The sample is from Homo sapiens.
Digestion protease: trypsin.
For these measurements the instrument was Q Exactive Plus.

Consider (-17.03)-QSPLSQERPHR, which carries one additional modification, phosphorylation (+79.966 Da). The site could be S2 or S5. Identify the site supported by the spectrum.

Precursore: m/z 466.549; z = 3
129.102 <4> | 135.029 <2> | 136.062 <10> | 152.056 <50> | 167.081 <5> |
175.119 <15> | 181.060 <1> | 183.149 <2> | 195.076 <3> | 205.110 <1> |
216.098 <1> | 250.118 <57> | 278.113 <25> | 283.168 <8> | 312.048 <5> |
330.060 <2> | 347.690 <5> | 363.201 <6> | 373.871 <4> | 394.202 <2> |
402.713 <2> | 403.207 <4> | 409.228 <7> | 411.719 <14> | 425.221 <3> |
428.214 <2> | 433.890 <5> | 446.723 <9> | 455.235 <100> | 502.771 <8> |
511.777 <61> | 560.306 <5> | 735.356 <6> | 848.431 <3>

Result: site S2, (-17.03)-QS(+79.97)PLSQERPHR. Localization to S2 is in line with y7^2+ at 455.235, y8^2+ at 511.777 and y9^2+ at 560.306; localization to S5 is not.

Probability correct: 0.99
Fragment ions: y1 = 175.119, y3 = 409.228, y4^2+ = 283.168, y5^2+ = 347.690, y6^2+ = 411.719, y7^2+ = 455.235, y8^2+ = 511.777, y9^2+ = 560.306, y9^3+ = 373.871, y6-H2O^2+ = 402.713, y6-NH3^2+ = 403.207, y7-NH3^2+ = 446.723, y8-H2O^2+ = 502.771, b2-H3PO4 = 181.060, b3-H3PO4 = 278.113, precursor-H3PO4^3+ = 433.890, int. SQ = 216.098